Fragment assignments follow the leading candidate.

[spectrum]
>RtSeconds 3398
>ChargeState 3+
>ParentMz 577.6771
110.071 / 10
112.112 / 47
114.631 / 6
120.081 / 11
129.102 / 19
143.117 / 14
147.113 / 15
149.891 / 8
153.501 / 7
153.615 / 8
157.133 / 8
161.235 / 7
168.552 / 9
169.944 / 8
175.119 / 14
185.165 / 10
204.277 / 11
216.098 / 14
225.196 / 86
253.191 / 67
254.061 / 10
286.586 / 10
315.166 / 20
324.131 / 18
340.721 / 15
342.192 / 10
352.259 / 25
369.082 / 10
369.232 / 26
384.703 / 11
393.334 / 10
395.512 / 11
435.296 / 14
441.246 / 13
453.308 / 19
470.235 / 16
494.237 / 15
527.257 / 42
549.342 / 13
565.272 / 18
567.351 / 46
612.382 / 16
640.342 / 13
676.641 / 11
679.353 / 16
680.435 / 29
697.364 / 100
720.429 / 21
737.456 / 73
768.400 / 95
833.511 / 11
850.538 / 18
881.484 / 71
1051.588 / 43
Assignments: 147.113: y1 +K; 470.235: y4 +HEG; 527.257: y5 +G; 640.342: y6 +I; 697.364: y7 +G; 768.400: y8 +A; 384.703: y8++; 881.484: y9 +L; 441.246: y9++; 1051.588: y11 +GI; 253.191: b2 +(+26.02)-LL; 352.259: b3 +V; 453.308: b4 +T; 567.351: b5 +N; 680.435: b6 +I; 737.456: b7 +G; 850.538: b8 +I; 129.102: y1-H2O; 315.166: y3-H2O; 679.353: y7-H2O; 435.296: b4-H2O; 549.342: b5-H2O; 720.429: b7-NH3; 833.511: b8-NH3; 112.112: a1; 225.196: a2; 216.098: internal-TN; 324.131: internal-GHE; 110.071: imm H
Putative peptide: (+26.02)-LLVTNIGILAGIGHEGK (prob. 0.90)
PTMs: an acetaldehyde adduct on the N-terminus
Theoretical neutral mass: 1730.0091 Da
Bond coverage: 13 of 16
Taxon: Prevotella intermedia
Observed mass: 1730.009 Da

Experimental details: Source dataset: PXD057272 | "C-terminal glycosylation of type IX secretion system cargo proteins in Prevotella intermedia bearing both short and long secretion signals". Sample from Prevotella intermedia ATCC 25611 = DSM 20706. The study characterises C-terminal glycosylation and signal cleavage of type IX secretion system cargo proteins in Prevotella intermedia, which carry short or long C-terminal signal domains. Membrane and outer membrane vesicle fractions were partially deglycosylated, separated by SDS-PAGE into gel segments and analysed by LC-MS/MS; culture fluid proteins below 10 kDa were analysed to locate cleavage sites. Recorded for this sample: strain: ATCC 25611; medium: brain-heart infusion and tryptic soy broth with hemin, vitamin K and cysteine; time: 24 h growth. The digestion used trypsin. Tandem mass spectra were obtained on Orbitrap Fusion Lumos.